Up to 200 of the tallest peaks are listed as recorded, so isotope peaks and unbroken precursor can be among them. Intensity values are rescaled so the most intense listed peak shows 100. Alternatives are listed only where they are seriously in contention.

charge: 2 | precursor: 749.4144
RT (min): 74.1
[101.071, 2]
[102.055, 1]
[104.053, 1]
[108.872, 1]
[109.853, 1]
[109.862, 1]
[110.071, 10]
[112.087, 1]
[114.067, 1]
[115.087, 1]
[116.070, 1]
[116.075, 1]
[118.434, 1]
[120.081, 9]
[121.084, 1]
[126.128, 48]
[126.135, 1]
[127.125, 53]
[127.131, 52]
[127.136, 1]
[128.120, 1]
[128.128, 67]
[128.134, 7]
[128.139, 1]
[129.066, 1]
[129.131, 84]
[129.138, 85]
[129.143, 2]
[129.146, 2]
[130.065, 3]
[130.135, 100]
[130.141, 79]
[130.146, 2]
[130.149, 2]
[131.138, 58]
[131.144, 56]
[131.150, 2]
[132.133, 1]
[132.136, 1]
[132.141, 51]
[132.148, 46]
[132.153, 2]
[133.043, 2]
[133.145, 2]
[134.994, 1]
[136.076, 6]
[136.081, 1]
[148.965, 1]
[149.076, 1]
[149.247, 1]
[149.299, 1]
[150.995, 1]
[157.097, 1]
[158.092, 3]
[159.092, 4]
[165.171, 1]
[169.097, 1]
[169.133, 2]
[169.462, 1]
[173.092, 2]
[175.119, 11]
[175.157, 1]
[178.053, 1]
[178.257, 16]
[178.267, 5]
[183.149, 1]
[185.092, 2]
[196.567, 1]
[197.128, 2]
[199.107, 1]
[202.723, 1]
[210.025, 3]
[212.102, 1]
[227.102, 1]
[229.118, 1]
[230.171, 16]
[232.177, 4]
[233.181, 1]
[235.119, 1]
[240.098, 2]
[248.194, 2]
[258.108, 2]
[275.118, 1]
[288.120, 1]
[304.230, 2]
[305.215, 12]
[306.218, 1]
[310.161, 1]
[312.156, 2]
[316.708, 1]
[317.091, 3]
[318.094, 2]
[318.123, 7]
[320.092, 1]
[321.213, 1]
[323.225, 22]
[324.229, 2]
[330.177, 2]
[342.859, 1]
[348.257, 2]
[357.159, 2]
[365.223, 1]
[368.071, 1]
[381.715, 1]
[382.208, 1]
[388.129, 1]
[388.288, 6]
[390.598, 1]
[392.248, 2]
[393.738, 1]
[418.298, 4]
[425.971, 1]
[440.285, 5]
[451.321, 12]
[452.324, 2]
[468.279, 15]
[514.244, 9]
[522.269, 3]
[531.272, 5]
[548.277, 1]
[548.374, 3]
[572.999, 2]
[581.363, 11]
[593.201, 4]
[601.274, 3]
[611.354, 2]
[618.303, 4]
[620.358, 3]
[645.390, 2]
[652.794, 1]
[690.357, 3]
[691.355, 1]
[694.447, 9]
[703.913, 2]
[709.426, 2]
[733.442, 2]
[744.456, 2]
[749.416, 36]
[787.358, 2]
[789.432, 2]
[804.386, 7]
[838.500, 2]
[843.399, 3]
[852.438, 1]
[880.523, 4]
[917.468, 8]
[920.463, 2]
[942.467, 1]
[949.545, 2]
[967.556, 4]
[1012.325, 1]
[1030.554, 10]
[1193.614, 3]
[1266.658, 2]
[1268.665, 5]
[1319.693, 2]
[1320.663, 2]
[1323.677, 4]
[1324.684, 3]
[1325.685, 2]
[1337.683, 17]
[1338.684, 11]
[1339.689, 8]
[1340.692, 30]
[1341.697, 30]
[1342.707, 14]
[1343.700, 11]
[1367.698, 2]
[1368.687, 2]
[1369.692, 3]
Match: [TMTpro]-YIIWSPVC[Carbamidomethyl]R (99%)
Precursor mass error: +0.5 ppm | Matched intensity: 71% | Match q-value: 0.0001 | Protein: Glutathione peroxidase 1 (Gpx1, P11352) | Residues: 147-155 | Organism: Mus musculus | Order taken from the database: P6-C8
Annotated peaks:
- 112.087: imm. R-NH3
- 126.128: reporter ion
- 126.135: reporter ion
- 127.125: reporter ion
- 127.131: reporter ion
- 127.136: reporter ion
- 128.128: reporter ion
- 128.134: reporter ion
- 128.139: reporter ion
- 129.131: reporter ion
- 129.138: reporter ion
- 129.143: reporter ion
- 130.135: reporter ion
- 130.141: reporter ion
- 130.146: reporter ion
- 131.138: reporter ion
- 131.144: reporter ion
- 131.150: reporter ion
- 132.133: reporter ion
- 132.136: reporter ion
- 132.141: reporter ion
- 132.148: reporter ion
- 132.153: reporter ion
- 133.043: imm. C(cam)
- 133.145: reporter ion
- 136.076: imm. Y
- 158.092: y1-NH3
- 159.092: imm. W
- 175.119: y1
- 305.215: whole tag
- 306.218: whole tag isotope
- 318.123: y2-NH3
- 357.159: int. PVC[Carbamidomethyl]
- 440.285: a1
- 468.279: b1
- 514.244: y4-NH3
- 531.272: y4
- 581.363: b2
- 601.274: y5-NH3
- 618.303: y5
- 694.447: b3
- 749.416: prec++
- 787.358: y6-NH3
- 804.386: y6
- 880.523: b4
- 917.468: y7
- 949.545: b5-H2O
- 967.556: b5
- 1030.554: y8

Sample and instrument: Taxonomy: Mus musculus. Experimental condition: material: heart. Peptides were produced with trypsin as the protease. MS instrument: Orbitrap Fusion Lumos | fragmentation: HCD.